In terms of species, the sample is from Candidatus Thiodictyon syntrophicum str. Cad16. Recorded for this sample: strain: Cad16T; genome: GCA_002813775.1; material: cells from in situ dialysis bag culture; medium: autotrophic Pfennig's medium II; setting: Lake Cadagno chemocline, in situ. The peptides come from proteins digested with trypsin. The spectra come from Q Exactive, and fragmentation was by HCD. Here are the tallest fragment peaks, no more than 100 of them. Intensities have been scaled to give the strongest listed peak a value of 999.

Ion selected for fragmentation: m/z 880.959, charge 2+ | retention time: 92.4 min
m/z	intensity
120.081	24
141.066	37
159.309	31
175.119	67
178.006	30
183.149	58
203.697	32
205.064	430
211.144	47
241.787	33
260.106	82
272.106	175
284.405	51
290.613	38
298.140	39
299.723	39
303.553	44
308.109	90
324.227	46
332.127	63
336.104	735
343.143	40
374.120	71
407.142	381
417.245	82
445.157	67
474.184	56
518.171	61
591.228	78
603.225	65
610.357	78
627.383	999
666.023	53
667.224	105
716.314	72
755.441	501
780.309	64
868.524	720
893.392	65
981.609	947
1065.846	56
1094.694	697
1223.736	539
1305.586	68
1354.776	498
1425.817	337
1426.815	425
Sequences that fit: {"M(ox)GMAMEIILQPIIER": "95%"}
PTMs: oxidation on M1
Molecular formula: C76H133N19O22S3
Calculated monoisotopic mass: 1759.9035 Da
Cleavages seen: 11 of 14
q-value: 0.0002
From protein: Phosphoribulokinase (THSYN_17395, A0A2K8UAD2)
Residues: 275-289
Protein's organism: Candidatus Thiodictyon
Order not fixed by the main ion series: M1-G2, P11-I12, I13-E14
Peak labels:
mz,ion
141.066,b(2)-64
175.119,y(1)
183.149,internal PI-28
205.064,b(2)
211.144,internal PI
260.106,internal GMA
272.106,b(3)-64
308.109,a(3)
324.227,internal PII
332.127,internal AME
336.104,b(3)
343.143,b(4)-64
407.142,b(4)
417.245,y(3)
474.184,b(5)-64
603.225,b(6)-64
610.357,y(5)-17
627.383,y(5)
667.224,b(6)
716.314,b(7)-64
755.441,y(6)
780.309,b(7)
868.524,y(7)
893.392,b(8)
981.609,y(8)
1094.694,y(9)
1223.736,y(10)
1354.776,y(11)
1425.817,y(12)
1426.815,y(12) isotope